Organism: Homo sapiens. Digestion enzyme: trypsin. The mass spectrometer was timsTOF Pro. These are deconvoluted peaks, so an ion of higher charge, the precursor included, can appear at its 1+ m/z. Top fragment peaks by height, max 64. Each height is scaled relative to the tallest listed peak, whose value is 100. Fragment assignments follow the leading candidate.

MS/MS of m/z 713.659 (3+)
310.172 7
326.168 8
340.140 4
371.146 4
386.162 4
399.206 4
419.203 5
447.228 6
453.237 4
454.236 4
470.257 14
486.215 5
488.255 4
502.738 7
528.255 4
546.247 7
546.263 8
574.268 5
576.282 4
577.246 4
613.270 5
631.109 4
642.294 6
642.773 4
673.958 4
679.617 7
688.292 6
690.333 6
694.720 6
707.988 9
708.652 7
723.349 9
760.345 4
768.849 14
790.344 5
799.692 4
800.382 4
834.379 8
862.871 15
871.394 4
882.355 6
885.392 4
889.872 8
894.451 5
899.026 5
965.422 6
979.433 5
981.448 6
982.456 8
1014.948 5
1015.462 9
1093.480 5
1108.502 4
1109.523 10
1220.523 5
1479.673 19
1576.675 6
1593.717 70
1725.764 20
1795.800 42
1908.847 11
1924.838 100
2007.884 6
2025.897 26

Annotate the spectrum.
310.172 is y2 | 576.282 is y4 | 723.349 is y5 | 1108.502 is y8 | 1479.673 is y11 | 768.849 is y12²⁺ | 1593.717 is y13 | 862.871 is y14²⁺ | 1795.800 is y15 | 1924.838 is y16 | 2025.897 is y17 | 546.263 is b5 | 834.379 is y6-NH3 | 546.247 is y8-NH3²⁺ | 760.345 is y12-NH3²⁺ | 1576.675 is y13-NH3 | 889.872 is y15-NH3²⁺ | 2007.884 is y17-H2O | 326.168 is b3-H2O | 528.255 is b5-H2O | 642.294 is b7-H2O | 885.392 is b9-H2O | 707.988 is p-NH3³⁺ | 577.246 is int FEHY

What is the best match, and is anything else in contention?
LTEAMGGGWQQEQFEHYK (confidence 99%)

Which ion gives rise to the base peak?
The ion y16 gives the peak at m/z 1924.838; it corresponds to the last 16 residues (EAMGGGWQQEQFEHYK), charge 1+.